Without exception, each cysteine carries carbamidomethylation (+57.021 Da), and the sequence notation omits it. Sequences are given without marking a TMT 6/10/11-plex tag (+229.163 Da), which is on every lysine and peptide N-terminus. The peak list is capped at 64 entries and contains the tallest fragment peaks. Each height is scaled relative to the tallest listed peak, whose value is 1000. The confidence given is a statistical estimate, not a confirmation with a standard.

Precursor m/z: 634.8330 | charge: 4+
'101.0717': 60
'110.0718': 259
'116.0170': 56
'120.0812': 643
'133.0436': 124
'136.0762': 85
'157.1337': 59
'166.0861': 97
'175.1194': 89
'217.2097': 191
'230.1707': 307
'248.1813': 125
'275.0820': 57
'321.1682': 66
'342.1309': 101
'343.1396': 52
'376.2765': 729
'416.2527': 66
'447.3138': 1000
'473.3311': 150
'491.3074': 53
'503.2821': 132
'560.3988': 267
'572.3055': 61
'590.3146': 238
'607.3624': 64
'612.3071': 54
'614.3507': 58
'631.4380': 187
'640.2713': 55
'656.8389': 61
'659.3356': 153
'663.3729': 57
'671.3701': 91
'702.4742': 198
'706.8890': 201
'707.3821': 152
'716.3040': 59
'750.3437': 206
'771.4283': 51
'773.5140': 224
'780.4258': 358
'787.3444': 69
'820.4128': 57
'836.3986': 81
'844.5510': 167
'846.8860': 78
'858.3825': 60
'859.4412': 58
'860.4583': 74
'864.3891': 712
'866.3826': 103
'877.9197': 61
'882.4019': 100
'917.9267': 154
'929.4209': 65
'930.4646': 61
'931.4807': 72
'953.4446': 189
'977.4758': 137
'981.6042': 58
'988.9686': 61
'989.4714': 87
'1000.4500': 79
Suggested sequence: WSSCNIFSTQDHAAAAIAK (high)
Molecular formula: C106[13C]8H176N28[15N]2O33S
Calculated monoisotopic mass: 2535.2946 Da
Error: +3.3 ppm
Bonds covered: 16 of 18
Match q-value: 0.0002
Source protein: Adenosylhomocysteinase (Ahcy, P10760)
Organism: Rattus norvegicus
Order taken from the database: T9-D11
Peak labels:
m/z 447.3138: y2
m/z 376.2765: y1
m/z 864.3891: b5
m/z 120.0812: immonium F
m/z 780.4258: y13^2
m/z 230.1707: tag ion
m/z 560.3988: y3
m/z 110.0718: immonium H
m/z 590.3146: b3
m/z 773.5140: y6
m/z 750.3437: b4
m/z 706.8890: y12^2
m/z 702.4742: y5
m/z 953.4446: b15^2
m/z 631.4380: y4
m/z 844.5510: y7
m/z 917.9267: b14^2
m/z 977.4758: b6
m/z 503.2821: b2
m/z 133.0436: immonium C(cam)
m/z 882.4019: b13^2
m/z 989.4714: b16^2+i
m/z 836.3986: a5
m/z 846.8860: b12^2
m/z 416.2527: b1
m/z 572.3055: b3-18
m/z 988.9686: b16^2
m/z 101.0717: immonium Q
m/z 981.6042: y8
m/z 663.3729: y11^2
m/z 275.0820: internal-CN
m/z 491.3074: y8^2
m/z 771.4283: y13-18^2

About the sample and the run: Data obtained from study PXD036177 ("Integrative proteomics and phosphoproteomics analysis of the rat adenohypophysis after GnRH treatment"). The specimen is from Rattus norvegicus. Recorded for this sample: material: adenohypophysis; multiplexed conditions: negative control and GnRH (gonadorelin) treated. Digestion: trypsin. Note that the data were acquired on Q Exactive HF with HCD fragmentation.